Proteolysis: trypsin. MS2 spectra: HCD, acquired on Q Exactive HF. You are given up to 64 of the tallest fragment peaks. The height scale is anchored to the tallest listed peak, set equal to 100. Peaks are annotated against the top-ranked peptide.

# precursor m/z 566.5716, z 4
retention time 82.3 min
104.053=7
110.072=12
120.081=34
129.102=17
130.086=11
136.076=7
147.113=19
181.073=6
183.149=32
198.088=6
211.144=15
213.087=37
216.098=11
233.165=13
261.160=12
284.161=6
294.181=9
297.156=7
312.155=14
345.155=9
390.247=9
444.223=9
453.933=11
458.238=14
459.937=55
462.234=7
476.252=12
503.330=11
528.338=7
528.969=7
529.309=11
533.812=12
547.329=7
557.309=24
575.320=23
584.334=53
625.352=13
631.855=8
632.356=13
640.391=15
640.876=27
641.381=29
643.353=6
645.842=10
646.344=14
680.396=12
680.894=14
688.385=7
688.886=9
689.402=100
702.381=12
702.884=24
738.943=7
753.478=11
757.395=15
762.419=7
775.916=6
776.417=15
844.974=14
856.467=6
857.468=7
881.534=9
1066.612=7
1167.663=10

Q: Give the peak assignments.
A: 147.113 y1 | 390.247 y3 | 503.330 y4 | 640.391 y5 | 753.478 y6 | 881.534 y7 | 1066.612 y9 | 533.812 y9(2+) | 1167.663 y10 | 584.334 y10(2+) | 640.876 y11(2+) | 689.402 y12(2+) | 459.937 y12(3+) | 738.943 y13(2+) | 844.974 y15(2+) | 261.160 b2 | 476.252 b4 | 575.320 b5 | 129.102 y1-H2O | 130.086 y1-NH3 | 680.396 y12-H2O(2+) | 680.894 y12-NH3(2+) | 458.238 b4-H2O | 557.309 b5-H2O | 233.165 a2 | 547.329 a5 | 183.149 int PL-CO | 198.088 int NT-H2O | 211.144 int PL | 213.087 int PD | 216.098 int NT | 312.155 int VPD | 462.234 int FNTV | 110.072 immonium H | 120.081 immonium F | 641.381 y11(2+)+i

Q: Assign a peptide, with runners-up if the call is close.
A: IFNTVPDVPLTNAQLHLSRK - very high

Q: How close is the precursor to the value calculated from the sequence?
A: Error +3.9 ppm vs. calculated m/z 566.5694.